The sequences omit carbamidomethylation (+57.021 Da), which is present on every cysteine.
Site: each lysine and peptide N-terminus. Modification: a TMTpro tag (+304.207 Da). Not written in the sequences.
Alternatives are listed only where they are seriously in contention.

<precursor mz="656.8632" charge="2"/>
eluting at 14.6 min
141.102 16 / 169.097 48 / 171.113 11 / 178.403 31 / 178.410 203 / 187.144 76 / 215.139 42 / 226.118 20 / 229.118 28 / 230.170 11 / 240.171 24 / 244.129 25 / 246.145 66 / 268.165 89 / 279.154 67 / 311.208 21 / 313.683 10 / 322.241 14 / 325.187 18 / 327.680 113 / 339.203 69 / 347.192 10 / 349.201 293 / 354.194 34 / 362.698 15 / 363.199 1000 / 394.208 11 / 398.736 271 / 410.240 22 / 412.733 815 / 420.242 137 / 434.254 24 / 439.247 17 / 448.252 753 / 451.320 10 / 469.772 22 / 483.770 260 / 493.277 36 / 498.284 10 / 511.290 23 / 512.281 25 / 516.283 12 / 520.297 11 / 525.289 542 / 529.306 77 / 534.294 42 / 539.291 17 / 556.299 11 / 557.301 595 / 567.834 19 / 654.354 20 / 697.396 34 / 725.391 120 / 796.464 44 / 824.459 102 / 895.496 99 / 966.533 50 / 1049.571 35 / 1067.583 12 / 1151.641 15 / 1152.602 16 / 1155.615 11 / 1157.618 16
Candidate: DHPAVAATLN
Match confidence: very high, 99%
Modifications: only the fixed ones
Elemental formula: C51[13C]7H94N14[15N]2O18
Intensity explained: 65%
Bonds covered: 8 of 9
Neutral mass: 1311.712 Da
Termini: one end was not made by the enzyme
Fragment matches:
141.102 16 "internal PA-CO" / 169.097 48 "internal PA" / 171.113 11 "internal AV" / 178.403 31 "none" / 178.410 203 "none" / 187.144 76 "internal TL-CO" / 215.139 42 "internal TL" / 226.118 20 "internal AAT-H2O" / 229.118 28 "y2-NH3" / 230.170 11 "none" / 240.171 24 "none" / 244.129 25 "internal AAT" / 246.145 66 "y2" / 268.165 89 "internal PAV" / 279.154 67 "none" / 311.208 21 "none" / 313.683 10 "none" / 322.241 14 "none" / 325.187 18 "none" / 327.680 113 "none" / 339.203 69 "internal PAVA" / 347.192 10 "y3" / 349.201 293 "none" / 354.194 34 "none" / 362.698 15 "none" / 363.199 1000 "none" / 394.208 11 "none" / 398.736 271 "none" / 410.240 22 "internal PAVAA" / 412.733 815 "b5²⁺" / 420.242 137 "b1" / 434.254 24 "none" / 439.247 17 "b6-H2O²⁺" / 448.252 753 "b6²⁺" / 451.320 10 "none" / 469.772 22 "none" / 483.770 260 "b7²⁺" / 493.277 36 "none" / 498.284 10 "none" / 511.290 23 "internal PAVAAT" / 512.281 25 "none" / 516.283 12 "none" / 520.297 11 "none" / 525.289 542 "b8-H2O²⁺" / 529.306 77 "a2" / 534.294 42 "b8²⁺" / 539.291 17 "b2-H2O" / 556.299 11 "none" / 557.301 595 "b2" / 567.834 19 "none" / 654.354 20 "b3" / 697.396 34 "a4" / 725.391 120 "b4" / 796.464 44 "a5" / 824.459 102 "b5" / 895.496 99 "b6" / 966.533 50 "b7" / 1049.571 35 "b8-H2O" / 1067.583 12 "b8" / 1151.641 15 "none" / 1152.602 16 "none" / 1155.615 11 "none" / 1157.618 16 "none"

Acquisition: Sampled organism(s): Homo sapiens. Recorded for this sample: strain: HCT116; material: cell lysate; extract: soluble fraction after 48-58 °C heat gradient; multiplexed treatments: water control, O-acetyl-ADP-ribose, ADP-ribose, nicotinamide, NAD, AMP (1 mM each). Protease used: trypsin. Acquired on Orbitrap Fusion Lumos with HCD.